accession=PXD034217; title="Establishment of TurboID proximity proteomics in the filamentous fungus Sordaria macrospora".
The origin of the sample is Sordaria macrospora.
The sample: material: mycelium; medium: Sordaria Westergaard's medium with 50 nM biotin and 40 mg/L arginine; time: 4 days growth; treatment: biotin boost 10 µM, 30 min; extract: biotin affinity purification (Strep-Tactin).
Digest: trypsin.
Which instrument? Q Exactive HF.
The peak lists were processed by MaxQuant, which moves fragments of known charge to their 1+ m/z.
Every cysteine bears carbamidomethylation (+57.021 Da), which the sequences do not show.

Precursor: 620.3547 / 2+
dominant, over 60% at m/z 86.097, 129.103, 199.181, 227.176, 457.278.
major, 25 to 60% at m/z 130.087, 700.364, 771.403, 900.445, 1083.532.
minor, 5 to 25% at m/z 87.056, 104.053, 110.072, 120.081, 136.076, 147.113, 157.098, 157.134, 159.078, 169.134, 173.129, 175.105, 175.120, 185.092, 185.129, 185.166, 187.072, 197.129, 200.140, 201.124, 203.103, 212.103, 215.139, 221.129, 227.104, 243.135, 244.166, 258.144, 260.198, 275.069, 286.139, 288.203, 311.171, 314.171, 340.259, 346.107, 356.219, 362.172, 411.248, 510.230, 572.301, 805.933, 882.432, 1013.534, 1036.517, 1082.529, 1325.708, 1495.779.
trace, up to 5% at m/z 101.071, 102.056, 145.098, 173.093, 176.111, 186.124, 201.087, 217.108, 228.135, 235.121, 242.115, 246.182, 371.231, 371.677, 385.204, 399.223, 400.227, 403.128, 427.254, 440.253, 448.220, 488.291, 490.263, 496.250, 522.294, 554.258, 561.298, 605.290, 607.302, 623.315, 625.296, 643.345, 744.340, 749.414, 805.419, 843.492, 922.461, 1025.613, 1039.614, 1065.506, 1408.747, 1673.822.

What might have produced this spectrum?
LLLEAGADPNVK
Assignment confidence: 99%

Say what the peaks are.
- imm. L/I, 86.097
- imm. N, 87.056
- imm. E, 102.056
- y1-H2O, 129.103
- y1-NH3, 130.087
- y1, 147.113
- int. AD-CO, 159.078
- int. EA-CO, 173.093
- int. AD, 187.072
- a2, 199.181
- int. EA, 201.087
- int. PN, 212.103
- int. LE-CO, 215.139
- b2, 227.176
- int. LE, 243.135
- y2, 246.182
- int. PNV, 311.171
- int. LEA, 314.171
- b3, 340.259
- int. LLE, 356.219
- int. LLEA, 427.254
- y4-NH3, 440.253
- y4, 457.278
- y5, 572.301
- y6, 643.345
- y7, 700.364
- y8, 771.403
- y9-H2O, 882.432
- y9, 900.445
- y10, 1013.534

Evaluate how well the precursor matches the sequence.
The mass error is +6.3 ppm, as the calculated m/z is 620.3508.

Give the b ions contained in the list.
b2 and b3.

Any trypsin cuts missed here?
Count: 0.